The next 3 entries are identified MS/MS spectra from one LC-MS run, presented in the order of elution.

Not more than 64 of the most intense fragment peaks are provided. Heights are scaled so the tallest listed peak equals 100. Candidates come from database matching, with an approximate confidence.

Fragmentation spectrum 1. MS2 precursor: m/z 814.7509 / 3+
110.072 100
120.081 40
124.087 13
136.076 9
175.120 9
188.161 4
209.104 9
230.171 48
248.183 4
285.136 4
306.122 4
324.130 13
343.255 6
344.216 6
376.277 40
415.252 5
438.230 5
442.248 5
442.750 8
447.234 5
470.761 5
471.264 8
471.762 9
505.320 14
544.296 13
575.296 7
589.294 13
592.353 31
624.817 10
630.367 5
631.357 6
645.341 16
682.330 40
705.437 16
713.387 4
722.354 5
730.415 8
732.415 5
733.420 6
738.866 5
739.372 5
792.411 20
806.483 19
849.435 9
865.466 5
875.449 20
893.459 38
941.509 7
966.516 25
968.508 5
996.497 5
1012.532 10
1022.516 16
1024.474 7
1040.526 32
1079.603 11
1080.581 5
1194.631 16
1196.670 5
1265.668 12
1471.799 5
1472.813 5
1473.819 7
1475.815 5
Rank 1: [TMT6plex]-NAETFTFHADIC[Carbamidomethyl]TLSEK[TMT6plex], very high
Bonds covered: 16 of 16 | Residues the ladder does not order: none
Interpreted peaks:
- 110.072: imm H
- 120.081: imm F
- 209.104: int HA
- 230.171: tag ion
- 285.136: int FH
- 324.130: int HAD
- 344.216: b1
- 376.277: y1
- 415.252: b2
- 505.320: y2
- 544.296: b3
- 589.294: b8^2
- 592.353: y3
- 624.817: b9^2
- 645.341: b4
- 682.330: b10^2
- 705.437: y4
- 738.866: b11^2
- 739.372: b11^2 13C
- 792.411: b5
- 806.483: y5
- 865.466: a6
- 875.449: b6-18
- 893.459: b6
- 966.516: y6
- 1012.532: a7
- 1022.516: b7-18
- 1040.526: b7
- 1079.603: y7
- 1194.631: y8
- 1265.668: y9

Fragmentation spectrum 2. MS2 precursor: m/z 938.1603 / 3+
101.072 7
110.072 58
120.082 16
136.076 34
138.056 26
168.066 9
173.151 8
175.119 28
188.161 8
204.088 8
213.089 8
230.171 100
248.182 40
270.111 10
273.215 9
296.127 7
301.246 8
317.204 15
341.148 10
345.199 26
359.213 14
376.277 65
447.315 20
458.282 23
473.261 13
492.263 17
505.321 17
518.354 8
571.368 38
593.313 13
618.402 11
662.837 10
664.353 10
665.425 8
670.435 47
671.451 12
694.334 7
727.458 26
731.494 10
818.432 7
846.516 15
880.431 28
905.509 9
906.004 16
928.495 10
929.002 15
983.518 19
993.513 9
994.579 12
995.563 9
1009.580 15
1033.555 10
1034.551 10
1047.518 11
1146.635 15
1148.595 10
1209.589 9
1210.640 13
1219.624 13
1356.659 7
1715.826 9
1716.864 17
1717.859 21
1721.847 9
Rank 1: [TMT6plex]-VAM[Oxidation]SHFEPNEYIHYDLLEK[TMT6plex] as its M+3 isotope, high
Bonds covered: 9 of 18 | Residues the ladder does not order: V1-E7, P8-E10, Y11-I12
Interpreted peaks:
- 110.072: imm H
- 120.082: imm F
- 136.076: imm Y
- 230.171: tag ion
- 301.246: a1
- 341.148: int EPN
- 376.277: y1
- 505.321: y2
- 618.402: y3
- 694.334: b10^2
- 731.494: y4
- 846.516: y5
- 983.518: b7-64
- 1009.580: y6
- 1047.518: b7
- 1146.635: y7

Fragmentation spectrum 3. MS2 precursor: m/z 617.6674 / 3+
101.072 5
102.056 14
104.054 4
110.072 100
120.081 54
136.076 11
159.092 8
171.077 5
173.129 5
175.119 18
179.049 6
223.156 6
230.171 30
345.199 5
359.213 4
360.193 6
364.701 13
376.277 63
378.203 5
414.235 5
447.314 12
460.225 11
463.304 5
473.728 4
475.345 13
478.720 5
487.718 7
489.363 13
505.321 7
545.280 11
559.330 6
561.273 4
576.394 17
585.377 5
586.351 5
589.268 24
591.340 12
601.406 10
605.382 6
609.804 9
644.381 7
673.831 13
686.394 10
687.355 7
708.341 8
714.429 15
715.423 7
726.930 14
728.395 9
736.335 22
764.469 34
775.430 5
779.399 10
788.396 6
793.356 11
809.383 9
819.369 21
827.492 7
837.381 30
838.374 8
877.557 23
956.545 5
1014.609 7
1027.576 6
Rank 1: [TMT6plex]-DDEFTHLYTLIVR, very high
Bonds covered: 9 of 12 | Residues the ladder does not order: T9-V12
Interpreted peaks:
- 102.056: imm E
- 110.072: imm H
- 120.081: imm F
- 136.076: imm Y
- 175.119: y1
- 230.171: tag ion
- 345.199: b1
- 360.193: int LYT-18
- 378.203: int LYT
- 460.225: b2
- 478.720: b6-18^2
- 561.273: a3
- 589.268: b3
- 601.406: y5
- 708.341: a4
- 736.335: b4
- 764.469: y6
- 819.369: b5-18
- 837.381: b5
- 877.557: y7
- 1014.609: y8

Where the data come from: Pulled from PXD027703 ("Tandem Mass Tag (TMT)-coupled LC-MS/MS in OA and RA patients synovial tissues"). Species sampled: Homo sapiens. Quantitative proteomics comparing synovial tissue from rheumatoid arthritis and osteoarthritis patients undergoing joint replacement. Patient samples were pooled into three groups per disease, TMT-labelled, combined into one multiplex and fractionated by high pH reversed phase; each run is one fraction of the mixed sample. Conditions of this sample: run type: fraction series; material: synovial tissue; mixed groups: rheumatoid arthritis pools and osteoarthritis pools; extract: high pH reversed-phase peptide fraction. Enzyme: trypsin. Instrument used: Q Exactive. Fragmentation used: HCD.